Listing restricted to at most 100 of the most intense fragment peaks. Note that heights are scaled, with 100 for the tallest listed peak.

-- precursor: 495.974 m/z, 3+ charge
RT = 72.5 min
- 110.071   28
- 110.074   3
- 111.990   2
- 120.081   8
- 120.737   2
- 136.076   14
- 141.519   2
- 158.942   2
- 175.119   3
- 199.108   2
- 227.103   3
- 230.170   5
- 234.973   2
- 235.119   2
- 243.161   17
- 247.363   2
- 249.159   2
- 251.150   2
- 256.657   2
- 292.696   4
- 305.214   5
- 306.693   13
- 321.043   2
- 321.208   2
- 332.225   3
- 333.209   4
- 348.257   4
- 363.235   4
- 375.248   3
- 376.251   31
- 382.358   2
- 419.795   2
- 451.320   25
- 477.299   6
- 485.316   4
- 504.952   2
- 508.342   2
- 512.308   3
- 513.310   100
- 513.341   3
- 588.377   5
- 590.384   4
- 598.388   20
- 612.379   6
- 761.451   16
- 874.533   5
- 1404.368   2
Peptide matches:
* [TMTpro]-AHVLYFK[TMTpro]: firm, 99%
Modified residues: a TMTpro tag on the N-terminus and a TMTpro tag on K7; Molecular formula: C60[13C]14H114N12[15N]4O15; Theoretical neutral mass: 1484.9001 Da; Bonds covered: 6 of 6; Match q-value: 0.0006; Source protein: Tetratricopeptide repeat protein 7B (Ttc7b, A0A8I6A7F1); Residues: 225-231; Order not shown by the fragments: none
Ion assignments: b2 513.310 | b1 376.251 | immonium H 110.071 | y1 451.320 | y2 598.388 | y3 761.451 | immonium Y 136.076 | b3 2+ 306.693 | immonium F 120.081 | b3 612.379 | intact tag 305.214 | y4 874.533 | a2 485.316 | a1 348.257 | b4 2+ 363.235

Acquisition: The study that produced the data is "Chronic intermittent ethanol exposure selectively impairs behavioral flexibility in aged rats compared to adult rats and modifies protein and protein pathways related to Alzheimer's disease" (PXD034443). Sample organism: Rattus norvegicus. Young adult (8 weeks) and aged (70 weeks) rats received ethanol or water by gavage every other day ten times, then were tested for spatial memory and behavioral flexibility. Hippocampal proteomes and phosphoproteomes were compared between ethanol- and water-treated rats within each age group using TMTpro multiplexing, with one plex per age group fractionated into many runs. Sample details: material: hippocampus; time: young adult (8 weeks old at start); extract: phosphopeptide enrichment; tmt mix: ethanol gavage and water gavage rats; fraction: 10. The proteins were cleaved with trypsin. Instrument: Q Exactive HF.